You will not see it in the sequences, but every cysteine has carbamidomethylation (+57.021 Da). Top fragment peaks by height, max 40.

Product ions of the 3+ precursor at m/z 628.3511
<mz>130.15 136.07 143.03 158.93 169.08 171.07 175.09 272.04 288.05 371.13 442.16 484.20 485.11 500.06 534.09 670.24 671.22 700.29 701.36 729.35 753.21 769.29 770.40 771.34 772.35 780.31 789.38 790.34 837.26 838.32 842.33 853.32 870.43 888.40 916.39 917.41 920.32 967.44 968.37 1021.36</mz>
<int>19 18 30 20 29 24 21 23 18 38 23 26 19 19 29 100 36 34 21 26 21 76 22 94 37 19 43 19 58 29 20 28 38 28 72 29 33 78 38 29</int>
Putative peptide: RGDIIDVFPVASELPVR [0.99]
PTMs: none
Chemical formula: C85H139N23O25
Explained intensity: 55%
Neutral mass: 1882.031 Da
Peak labels: {"b6": 670.24, "y7": 771.34, "y9": 967.44, "b7": 769.29, "b8": 916.39, "y8": 870.43, "y3": 371.13, "y9 isotope": 968.37, "y7 isotope": 772.35, "b6 isotope": 671.22, "y6": 700.29, "b8 isotope": 917.41, "y4": 484.20, "b4": 442.16, "b7 isotope": 770.40, "y1": 175.09}

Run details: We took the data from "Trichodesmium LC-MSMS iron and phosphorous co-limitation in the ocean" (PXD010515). This sample is of Trichodesmium erythraeum IMS101 origin. Cleaved with trypsin. Instrument | Orbitrap Fusion. Fragments were measured at unit resolution, so match them within 0.5 m/z.